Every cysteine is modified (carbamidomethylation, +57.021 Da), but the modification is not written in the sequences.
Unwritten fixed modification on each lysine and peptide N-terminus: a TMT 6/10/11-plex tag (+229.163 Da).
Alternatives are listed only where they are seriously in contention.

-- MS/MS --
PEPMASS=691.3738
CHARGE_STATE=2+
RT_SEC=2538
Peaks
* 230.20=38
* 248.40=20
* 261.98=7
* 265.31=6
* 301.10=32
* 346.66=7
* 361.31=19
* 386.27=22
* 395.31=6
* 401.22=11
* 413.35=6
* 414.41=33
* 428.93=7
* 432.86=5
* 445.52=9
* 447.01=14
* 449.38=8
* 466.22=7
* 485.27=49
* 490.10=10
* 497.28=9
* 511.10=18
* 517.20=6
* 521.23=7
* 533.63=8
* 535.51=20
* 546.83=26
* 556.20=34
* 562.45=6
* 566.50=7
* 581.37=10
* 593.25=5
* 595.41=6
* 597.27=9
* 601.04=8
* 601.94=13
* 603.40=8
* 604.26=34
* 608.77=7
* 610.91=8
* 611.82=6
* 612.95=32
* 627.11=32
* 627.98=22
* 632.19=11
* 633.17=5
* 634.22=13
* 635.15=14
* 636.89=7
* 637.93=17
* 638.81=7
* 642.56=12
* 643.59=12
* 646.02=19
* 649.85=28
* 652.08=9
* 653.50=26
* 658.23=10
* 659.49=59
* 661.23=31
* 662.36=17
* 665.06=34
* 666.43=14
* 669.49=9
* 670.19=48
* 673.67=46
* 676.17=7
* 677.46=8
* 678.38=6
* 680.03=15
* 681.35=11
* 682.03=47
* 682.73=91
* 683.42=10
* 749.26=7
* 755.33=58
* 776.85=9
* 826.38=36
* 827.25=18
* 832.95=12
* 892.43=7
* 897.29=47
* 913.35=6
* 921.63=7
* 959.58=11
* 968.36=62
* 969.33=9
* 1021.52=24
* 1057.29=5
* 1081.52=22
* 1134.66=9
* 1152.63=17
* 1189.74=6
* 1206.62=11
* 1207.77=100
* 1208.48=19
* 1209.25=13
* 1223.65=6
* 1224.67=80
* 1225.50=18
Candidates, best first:
#1 ALAAAQHEADR [0.99]
Modifications: only the fixed ones
Elemental formula: C55[13C]4H97N18[15N]O19
Theoretical neutral mass: 1380.7313 Da
Precursor mass error: +1.3 ppm
Backbone bonds with an ion: 8 of 10
Measured neutral mass: 1380.733 Da
Order not fixed by the main ion series: A5-Q6, A9-D10
Peak annotations: b10 = 1207.77, y9 = 968.36, y6 or b6 = 755.33, b3 = 485.27, y8 = 897.29, precursor-18^2+ = 682.03, y7 = 826.38, b4 = 556.20, b10^2+ = 604.26, b2 = 414.41, y5 = 627.11, b1 = 301.10, b8 = 1021.52, a2 = 386.27, y10 = 1081.52, y3 = 361.31, y7 isotope = 827.25, y4 = 490.10, y9 isotope = 969.33, y8^2+ = 449.38, b7 = 892.43

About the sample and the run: Organism: Paratrimastix pyriformis. Sample conditions: material: cells; tmt channels: differential centrifugation subcellular fractions (LOPIT). Cleavage enzyme: trypsin. Instrument and fragmentation method: Orbitrap Fusion, CID. Fragment m/z values are accurate only to about 0.5.